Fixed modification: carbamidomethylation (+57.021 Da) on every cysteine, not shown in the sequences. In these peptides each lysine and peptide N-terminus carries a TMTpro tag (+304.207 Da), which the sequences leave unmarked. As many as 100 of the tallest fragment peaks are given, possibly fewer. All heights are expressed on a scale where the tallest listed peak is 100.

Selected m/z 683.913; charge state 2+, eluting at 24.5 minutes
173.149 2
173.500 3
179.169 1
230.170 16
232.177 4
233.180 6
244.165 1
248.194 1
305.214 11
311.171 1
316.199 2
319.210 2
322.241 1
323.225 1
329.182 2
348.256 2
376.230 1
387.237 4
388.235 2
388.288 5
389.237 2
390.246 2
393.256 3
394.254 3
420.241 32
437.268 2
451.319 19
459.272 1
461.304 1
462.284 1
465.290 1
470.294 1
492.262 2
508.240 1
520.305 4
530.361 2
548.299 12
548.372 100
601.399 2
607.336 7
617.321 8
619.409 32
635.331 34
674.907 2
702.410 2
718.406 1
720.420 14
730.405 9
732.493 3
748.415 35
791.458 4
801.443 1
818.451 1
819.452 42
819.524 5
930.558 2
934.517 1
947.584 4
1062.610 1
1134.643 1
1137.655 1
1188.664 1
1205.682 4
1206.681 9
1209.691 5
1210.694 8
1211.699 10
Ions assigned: 305.21: intact tag; 311.17: int(QSI-H2O); 329.18: int(QSI); 420.24: b1; 451.32: y1; 465.29: y6-H2O^2; 520.31: a2; 530.36: y2-H2O; 548.30: b2; 548.37: y2; 601.40: y3-H2O; 607.34: a3; 617.32: b3-H2O; 619.41: y3; 635.33: b3; 674.91: precursor-H2O^2; 720.42: a4; 730.41: b4-H2O; 732.49: y4; 748.42: b4; 791.46: a5; 801.44: b5-H2O; 819.45: b5; 819.52: y5; 930.56: y6-NH3; 947.58: y6
Match: DQSIAPK
Chance of being right: 0.99
Modified residues: only the fixed ones; Molecular formula: C48[13C]14H105N11[15N]4O18; Share of listed intensity explained: 76%; Backbone bonds with an ion: 6 of 6; Source protein: Dolichyl-diphosphooligosaccharide--protein glycosyltransferase subunit 2 (Rpn2, P25235); Position in protein: 386-392; Protein's organism: Rattus norvegicus; Observed mass: 1365.811 Da; Residues the ladder does not order: none

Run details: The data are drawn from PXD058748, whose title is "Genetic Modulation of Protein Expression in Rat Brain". The sample was prepared from Rattus norvegicus. Conditions of this sample: material: whole brain. The proteins were cleaved with trypsin. Acquired on Orbitrap Fusion with HCD.